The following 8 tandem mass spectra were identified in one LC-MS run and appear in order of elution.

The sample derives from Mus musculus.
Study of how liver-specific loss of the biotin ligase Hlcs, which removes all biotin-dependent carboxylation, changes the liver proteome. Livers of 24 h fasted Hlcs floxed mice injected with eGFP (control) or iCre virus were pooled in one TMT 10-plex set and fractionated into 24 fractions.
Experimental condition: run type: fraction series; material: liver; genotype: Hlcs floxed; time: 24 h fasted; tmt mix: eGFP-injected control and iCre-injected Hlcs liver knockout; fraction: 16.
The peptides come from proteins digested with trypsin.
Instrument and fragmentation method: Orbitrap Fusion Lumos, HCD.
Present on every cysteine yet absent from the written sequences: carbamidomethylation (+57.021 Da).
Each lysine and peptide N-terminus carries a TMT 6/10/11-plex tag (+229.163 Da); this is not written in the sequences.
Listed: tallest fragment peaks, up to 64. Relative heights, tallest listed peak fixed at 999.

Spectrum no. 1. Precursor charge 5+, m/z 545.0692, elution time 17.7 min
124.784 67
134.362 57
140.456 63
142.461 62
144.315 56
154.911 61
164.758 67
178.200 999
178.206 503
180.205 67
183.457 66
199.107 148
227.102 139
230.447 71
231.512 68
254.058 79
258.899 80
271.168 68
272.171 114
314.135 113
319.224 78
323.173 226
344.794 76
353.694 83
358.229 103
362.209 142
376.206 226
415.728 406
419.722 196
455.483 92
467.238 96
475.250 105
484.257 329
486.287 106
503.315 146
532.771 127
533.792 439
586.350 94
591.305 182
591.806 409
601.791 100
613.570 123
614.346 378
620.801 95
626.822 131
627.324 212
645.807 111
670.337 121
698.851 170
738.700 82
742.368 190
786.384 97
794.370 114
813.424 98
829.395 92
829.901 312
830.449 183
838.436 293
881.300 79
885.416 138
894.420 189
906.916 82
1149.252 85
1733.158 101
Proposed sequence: QQQHSPESSSGSADVHSVSERPR
Assignment confidence: near certain, 99%
Fragment assignments: 199.11 int. PE-CO, 227.10 int. PE, 272.17 y2, 314.14 int. SPE, 323.17 y8+++, 358.23 b1, 376.21 b4++, 415.73 y7++, 419.72 b5++, 475.25 y8-H2O++, 484.26 y8++, 486.29 b2, 532.77 b7++, 533.79 y9++, 586.35 a3, 591.31 y10++, 614.35 b3, 626.82 y11++, 627.32 y5-NH3, 670.34 y12++, 698.85 y13++, 742.37 y14++, 813.42 y7-NH3, 829.40 y16++, 830.45 y7, 838.44 b5

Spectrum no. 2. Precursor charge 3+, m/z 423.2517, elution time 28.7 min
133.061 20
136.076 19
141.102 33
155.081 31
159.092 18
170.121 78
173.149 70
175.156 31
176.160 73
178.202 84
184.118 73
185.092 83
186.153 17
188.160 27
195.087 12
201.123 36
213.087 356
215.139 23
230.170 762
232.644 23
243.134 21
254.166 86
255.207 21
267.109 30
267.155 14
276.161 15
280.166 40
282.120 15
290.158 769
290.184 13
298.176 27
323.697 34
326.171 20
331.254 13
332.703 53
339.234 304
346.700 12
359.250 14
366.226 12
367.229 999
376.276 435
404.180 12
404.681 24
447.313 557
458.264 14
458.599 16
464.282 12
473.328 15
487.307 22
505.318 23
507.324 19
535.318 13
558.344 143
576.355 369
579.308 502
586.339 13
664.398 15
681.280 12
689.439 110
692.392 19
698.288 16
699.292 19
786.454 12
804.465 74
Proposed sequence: HPDIEAK
Assignment confidence: near certain, 99%
Fragment assignments: 184.12 b1++, 185.09 int. PD-CO, 213.09 int. PD, 215.14 int. IE-CO, 230.17 tag ion, 232.64 b2++, 243.13 int. IE, 280.17 y3-NH3++, 290.16 b3++, 326.17 int. PDI, 339.23 a1, 346.70 b4++, 359.25 y1-NH3, 367.23 b1, 376.28 y1, 447.31 y2, 464.28 b2, 558.34 y3-H2O, 576.36 y3, 579.31 b3, 664.40 a4, 689.44 y4, 692.39 b4, 786.45 y5-H2O, 804.47 y5

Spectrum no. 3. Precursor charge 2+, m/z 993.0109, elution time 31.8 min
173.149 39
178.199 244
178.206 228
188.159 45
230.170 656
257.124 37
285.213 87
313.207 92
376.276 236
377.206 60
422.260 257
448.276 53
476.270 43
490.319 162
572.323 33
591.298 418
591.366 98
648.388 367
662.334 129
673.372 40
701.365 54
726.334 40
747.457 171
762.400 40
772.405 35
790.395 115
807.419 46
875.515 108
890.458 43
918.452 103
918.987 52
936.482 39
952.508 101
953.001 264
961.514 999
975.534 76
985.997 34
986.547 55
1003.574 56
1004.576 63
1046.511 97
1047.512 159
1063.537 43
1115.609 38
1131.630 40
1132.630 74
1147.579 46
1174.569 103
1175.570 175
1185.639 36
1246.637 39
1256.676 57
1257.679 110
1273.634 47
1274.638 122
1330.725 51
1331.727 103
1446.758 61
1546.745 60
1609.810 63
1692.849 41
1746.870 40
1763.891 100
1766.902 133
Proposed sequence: M(+15.99)YDAQQQQVGTNK
Assignment confidence: near certain, 99%
Fragment assignments: 230.17 tag ion, 376.28 y1, 377.21 b1, 476.27 b2-CH4SO, 490.32 y2, 591.30 b3-CH4SO, 591.37 y3, 648.39 y4, 662.33 b4-CH4SO, 726.33 b4, 747.46 y5, 790.40 b5-CH4SO, 875.52 y6, 918.45 b6-CH4SO, 986.55 y7-NH3, 1003.57 y7, 1004.58 y7 iso1, 1046.51 b7-CH4SO, 1131.63 y8, 1174.57 b8-CH4SO, 1273.63 b9-CH4SO, 1330.73 y10

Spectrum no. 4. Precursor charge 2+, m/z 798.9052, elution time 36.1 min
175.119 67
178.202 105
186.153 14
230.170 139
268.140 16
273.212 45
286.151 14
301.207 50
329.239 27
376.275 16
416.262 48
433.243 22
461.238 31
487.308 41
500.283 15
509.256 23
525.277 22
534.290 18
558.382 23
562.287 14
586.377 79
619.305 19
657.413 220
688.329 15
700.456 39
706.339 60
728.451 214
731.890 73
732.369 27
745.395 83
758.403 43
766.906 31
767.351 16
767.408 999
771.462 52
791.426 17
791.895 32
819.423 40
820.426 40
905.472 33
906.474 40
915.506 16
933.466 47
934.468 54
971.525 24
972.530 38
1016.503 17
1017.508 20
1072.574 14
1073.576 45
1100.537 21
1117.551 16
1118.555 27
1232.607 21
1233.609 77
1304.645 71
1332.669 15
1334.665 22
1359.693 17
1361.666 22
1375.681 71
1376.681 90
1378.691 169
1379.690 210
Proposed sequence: ACTGSLNM(+15.99)TLQR
Assignment confidence: very likely, 90%
Fragment assignments: 175.12 y1, 230.17 tag ion, 273.21 a1, 286.15 y2-NH3, 301.21 b1, 416.26 y3, 433.24 a2, 461.24 b2, 500.28 y4-NH3, 509.26 y9-H2O++, 534.29 a3, 562.29 b3, 619.31 b4, 688.33 b5-H2O, 706.34 b5, 766.91 prec-CH4SO++, 791.43 a6, 819.42 b6, 820.43 b6 iso1, 905.47 a7, 933.47 b7, 934.47 b7 iso1, 971.53 y9-CH4SO, 1016.50 b8-CH4SO, 1017.51 y9-H2O, 1072.57 y10-CH4SO, 1117.55 b9-CH4SO, 1118.56 y10-H2O, 1232.61 y11-CH4SO

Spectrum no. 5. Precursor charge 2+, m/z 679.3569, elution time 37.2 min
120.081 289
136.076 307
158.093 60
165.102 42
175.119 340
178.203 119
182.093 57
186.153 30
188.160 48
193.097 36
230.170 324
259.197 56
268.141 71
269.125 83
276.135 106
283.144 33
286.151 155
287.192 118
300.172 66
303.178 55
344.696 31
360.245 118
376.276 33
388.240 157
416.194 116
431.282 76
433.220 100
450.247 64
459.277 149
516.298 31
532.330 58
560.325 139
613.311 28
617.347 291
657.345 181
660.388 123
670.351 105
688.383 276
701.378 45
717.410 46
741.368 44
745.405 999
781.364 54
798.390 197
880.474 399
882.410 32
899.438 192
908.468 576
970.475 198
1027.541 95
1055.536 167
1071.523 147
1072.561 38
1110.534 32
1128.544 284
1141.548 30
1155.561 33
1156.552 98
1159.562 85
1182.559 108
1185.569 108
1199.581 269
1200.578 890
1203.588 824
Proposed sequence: GTATGAGYFQR
Assignment confidence: near certain, 99%
Fragment assignments: 120.08 imm(F), 136.08 imm(Y), 158.09 y1-NH3, 175.12 y1, 230.17 tag ion, 259.20 a1, 276.14 int. FQ, 286.15 y2-NH3, 287.19 b1, 303.18 y2, 360.25 a2, 388.24 b2, 431.28 a3, 433.22 y3-NH3, 450.25 y3, 459.28 b3, 532.33 a4, 560.33 b4, 613.31 y4, 617.35 b5, 660.39 a6, 670.35 prec-H2O++, 688.38 b6, 717.41 a7, 741.37 y6, 745.41 b7, 781.36 y7-NH3, 798.39 y7, 880.47 a8, 882.41 y8-NH3, 899.44 y8, 908.47 b8, 970.48 y9, 1027.54 a9, 1055.54 b9, 1071.52 y10

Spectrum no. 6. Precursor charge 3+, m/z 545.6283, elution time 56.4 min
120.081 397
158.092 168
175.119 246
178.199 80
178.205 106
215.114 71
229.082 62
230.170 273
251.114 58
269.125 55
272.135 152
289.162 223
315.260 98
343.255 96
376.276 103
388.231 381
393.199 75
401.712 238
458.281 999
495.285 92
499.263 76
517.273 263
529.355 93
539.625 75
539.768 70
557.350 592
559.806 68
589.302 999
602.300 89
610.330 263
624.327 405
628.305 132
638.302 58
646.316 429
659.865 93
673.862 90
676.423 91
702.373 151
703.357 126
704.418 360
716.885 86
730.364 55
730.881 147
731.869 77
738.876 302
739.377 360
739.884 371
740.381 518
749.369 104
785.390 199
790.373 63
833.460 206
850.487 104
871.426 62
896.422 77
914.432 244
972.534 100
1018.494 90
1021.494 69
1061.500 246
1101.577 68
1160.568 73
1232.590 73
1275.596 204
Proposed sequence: IDVFEREEVGGR
Assignment confidence: near certain, 99%
Fragment assignments: 120.08 imm(F), 158.09 y1-NH3, 175.12 y1, 215.11 y2-NH3, 230.17 tag ion, 272.14 y3-NH3, 289.16 y3, 315.26 a1, 343.26 b1, 388.23 y4, 393.20 y7-NH3++, 401.71 y7++, 458.28 b2, 495.29 b6++, 499.26 y5-H2O, 517.27 y5, 529.36 a3, 539.63 prec-H2O+++, 539.77 y9++, 557.35 b3, 559.81 b7++, 589.30 y10++, 624.33 b8++, 628.31 y6-H2O, 638.30 y11-NH3++, 646.32 y6, 673.86 b9++, 676.42 a4, 702.37 b10++, 704.42 b4, 730.88 b11++, 785.39 y7-NH3, 833.46 b5, 914.43 y8-NH3, 972.53 b6-NH3, 1061.50 y9-NH3, 1101.58 b7-NH3, 1160.57 y10-NH3, 1275.60 y11-NH3

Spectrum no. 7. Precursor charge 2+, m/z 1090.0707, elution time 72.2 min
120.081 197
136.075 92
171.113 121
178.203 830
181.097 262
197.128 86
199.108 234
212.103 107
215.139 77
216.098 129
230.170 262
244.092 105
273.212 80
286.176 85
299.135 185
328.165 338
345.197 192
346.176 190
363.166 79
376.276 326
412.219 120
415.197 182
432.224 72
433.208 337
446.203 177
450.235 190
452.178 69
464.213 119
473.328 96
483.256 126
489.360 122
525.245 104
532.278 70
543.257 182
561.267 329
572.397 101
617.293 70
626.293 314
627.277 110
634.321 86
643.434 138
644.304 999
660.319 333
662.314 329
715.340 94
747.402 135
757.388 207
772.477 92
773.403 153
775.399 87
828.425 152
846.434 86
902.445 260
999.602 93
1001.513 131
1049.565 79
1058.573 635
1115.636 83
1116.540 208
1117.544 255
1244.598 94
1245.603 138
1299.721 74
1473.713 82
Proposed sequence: DWEIEVDQVEAM(+15.99)IK
Assignment confidence: near certain, 99%
Fragment assignments: 230.17 tag ion, 345.20 b1, 376.28 y1, 489.36 y2, 572.40 y3-CH4SO, 643.43 y4-CH4SO, 660.32 b3, 772.48 y5-CH4SO, 773.40 b4, 902.45 b5, 999.60 y7-CH4SO, 1001.51 b6, 1116.54 b7, 1117.54 b7 iso1, 1244.60 b8, 1245.60 b8 iso1

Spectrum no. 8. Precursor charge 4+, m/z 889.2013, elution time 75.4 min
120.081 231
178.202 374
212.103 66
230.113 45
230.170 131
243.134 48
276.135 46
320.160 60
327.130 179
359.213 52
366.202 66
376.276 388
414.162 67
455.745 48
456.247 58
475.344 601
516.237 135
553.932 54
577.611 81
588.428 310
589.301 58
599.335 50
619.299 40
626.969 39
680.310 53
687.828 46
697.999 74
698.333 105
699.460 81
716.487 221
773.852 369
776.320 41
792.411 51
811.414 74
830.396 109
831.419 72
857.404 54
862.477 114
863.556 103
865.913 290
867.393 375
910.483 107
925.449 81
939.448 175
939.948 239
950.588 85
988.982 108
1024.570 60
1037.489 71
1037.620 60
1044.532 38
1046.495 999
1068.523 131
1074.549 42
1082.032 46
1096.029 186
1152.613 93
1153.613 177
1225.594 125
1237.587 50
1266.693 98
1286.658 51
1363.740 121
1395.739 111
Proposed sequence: ETEYDVRDHGDLAFVDVPNDSSFQIVK
Assignment confidence: near certain, 99%
Fragment assignments: 120.08 imm(F), 212.10 int. PN, 230.17 tag ion, 276.14 int. FQ, 327.13 int. PND, 359.21 b1, 376.28 y1, 414.16 int. PNDS, 475.34 y2, 516.24 b11+++, 553.93 b12+++, 577.61 b13+++, 588.43 y3, 589.30 b3, 619.30 b8++, 687.83 b9++, 698.00 b16+++, 698.33 b16+++ iso1, 699.46 y4-NH3, 716.49 y4, 773.85 b11++, 811.41 y20+++, 830.40 b12++, 857.40 b13-NH3++, 863.56 y5, 865.91 b13++, 867.39 b5, 939.45 b14++, 939.95 b14++ iso1, 950.59 y6, 988.98 b15++, 1037.49 b16-H2O++, 1037.62 y7, 1046.50 b16++, 1096.03 b17++, 1237.59 b8, 1266.69 y9, 1363.74 y10